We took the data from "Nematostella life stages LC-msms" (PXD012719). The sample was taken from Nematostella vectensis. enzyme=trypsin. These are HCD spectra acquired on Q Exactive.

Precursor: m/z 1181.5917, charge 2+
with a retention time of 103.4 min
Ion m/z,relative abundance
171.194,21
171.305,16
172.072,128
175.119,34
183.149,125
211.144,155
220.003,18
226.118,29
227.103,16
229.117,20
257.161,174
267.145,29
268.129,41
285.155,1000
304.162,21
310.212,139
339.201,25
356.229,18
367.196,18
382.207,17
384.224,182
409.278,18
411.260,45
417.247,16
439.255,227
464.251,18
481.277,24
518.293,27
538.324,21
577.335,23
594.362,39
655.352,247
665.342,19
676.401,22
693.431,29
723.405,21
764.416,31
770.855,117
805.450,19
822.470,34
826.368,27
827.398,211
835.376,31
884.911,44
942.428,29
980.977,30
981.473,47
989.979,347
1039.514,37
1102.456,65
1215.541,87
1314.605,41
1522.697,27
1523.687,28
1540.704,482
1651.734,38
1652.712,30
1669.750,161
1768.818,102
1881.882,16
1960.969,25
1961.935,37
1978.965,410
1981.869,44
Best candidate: NGLVPIVEPEVLC(cam)DGDHTLER (almost certain)
Mods: carbamidomethylation on C13
Precursor error: +2.3 ppm
Matched intensity: 94%
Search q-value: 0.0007
Peptide ends: one end was not made by the enzyme
Stretches of unproven order: N1-G2, P9-E10, G15-D16
Fragment assignments:
- b3, 285.155
- y13, 1540.704
- y17, 1978.965
- y17^2, 989.979
- y5, 655.352
- int. PIVE, 439.255
- y7, 827.398
- b4, 384.224
- a3, 257.161
- y14, 1669.750
- int. PI, 211.144
- int. LVP, 310.212
- b2, 172.072
- int. PI-CO, 183.149
- y13^2, 770.855
- y15, 1768.818
- y10, 1215.541
- y9, 1102.456
- y17-NH3^2, 981.473
- y15^2, 884.911
- y11, 1314.605
- b3-NH3, 268.129
- b6, 594.362
- y14-H2O, 1651.734
- y18^2, 1039.514
- y17-NH3, 1961.935
- b8, 822.470
- y1, 175.119
- y14^2, 835.376
- y17-H2O^2, 980.977
- y14-NH3, 1652.712
- y8, 942.428
- b3-H2O, 267.145
- b7, 693.431
- y13-NH3, 1523.687
- y14-H2O^2, 826.368
- y4, 518.293
- y13-H2O, 1522.697
- b5, 481.277
- b6-NH3, 577.335
- b7-NH3, 676.401
- y2, 304.162
- int. VE, 229.117
- b8-NH3, 805.450
- a4, 356.229
- int. VPIV, 409.278
- b4-NH3, 367.196
- b5-NH3, 464.251
- y3, 417.247
- int. EP, 227.103